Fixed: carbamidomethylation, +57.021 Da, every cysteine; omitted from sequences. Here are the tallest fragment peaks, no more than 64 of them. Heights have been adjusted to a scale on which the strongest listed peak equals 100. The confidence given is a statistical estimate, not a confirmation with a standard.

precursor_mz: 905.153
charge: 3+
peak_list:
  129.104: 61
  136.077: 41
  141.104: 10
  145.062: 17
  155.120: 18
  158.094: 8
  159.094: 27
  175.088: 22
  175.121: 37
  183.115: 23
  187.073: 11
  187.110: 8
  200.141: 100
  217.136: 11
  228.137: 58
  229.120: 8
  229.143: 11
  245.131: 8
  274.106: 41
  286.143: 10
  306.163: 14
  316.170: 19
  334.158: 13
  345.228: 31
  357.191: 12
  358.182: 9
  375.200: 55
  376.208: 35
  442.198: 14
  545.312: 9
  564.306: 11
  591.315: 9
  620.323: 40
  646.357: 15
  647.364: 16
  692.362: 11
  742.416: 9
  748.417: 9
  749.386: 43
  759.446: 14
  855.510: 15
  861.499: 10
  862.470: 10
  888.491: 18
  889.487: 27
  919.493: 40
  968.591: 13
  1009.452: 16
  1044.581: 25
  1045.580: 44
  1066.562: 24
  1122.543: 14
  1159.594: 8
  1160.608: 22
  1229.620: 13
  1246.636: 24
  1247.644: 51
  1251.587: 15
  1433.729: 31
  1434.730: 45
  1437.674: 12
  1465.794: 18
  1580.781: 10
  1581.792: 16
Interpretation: no reliable match

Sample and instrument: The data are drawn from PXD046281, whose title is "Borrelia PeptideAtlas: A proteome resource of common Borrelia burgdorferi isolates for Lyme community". Organism: Borreliella burgdorferi. Recorded for this sample: strain: B31; time: stationary phase; method: Q Exactive.